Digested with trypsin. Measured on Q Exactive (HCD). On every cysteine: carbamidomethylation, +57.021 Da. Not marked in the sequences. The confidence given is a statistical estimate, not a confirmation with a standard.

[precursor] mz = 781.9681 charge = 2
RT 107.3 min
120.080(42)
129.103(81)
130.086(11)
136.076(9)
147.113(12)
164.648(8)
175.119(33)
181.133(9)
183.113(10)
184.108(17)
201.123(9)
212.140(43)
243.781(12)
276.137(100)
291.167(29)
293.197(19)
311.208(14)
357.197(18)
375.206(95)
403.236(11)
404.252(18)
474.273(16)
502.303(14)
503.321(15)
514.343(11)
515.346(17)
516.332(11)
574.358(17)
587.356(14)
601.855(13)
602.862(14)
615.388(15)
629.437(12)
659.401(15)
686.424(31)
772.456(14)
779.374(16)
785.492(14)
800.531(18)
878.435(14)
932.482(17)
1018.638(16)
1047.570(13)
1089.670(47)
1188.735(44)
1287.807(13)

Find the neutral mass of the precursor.
With 1.00728 as the proton mass, (m/z − 1.00728) × 2 = 1561.922 Da.

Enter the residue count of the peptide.
Residues: 15.

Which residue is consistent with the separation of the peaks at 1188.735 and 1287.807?
Delta = 99.072; match: valine (V) (residue mass 99.068).

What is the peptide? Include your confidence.
M(+15.99)KVVAAFLLAVLSGK
Reliability: 99%

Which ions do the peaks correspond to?
120.080 = Imm-F, 129.103 = y1-H2O, 130.086 = y1-NH3, 147.113 = y1, 183.113 = internal-LS-H2O, 201.123 = internal-LS, 212.140 = b2-CH4SO, 276.137 = b2, 291.167 = y3, 311.208 = b3-CH4SO, 357.197 = b3-H2O, 375.206 = b3, 403.236 = internal-AAFL, 404.252 = y4, 474.273 = b4, 503.321 = y5, 574.358 = y6, 800.531 = y8, 1018.638 = y10, 1089.670 = y11, 1188.735 = y12, 1287.807 = y13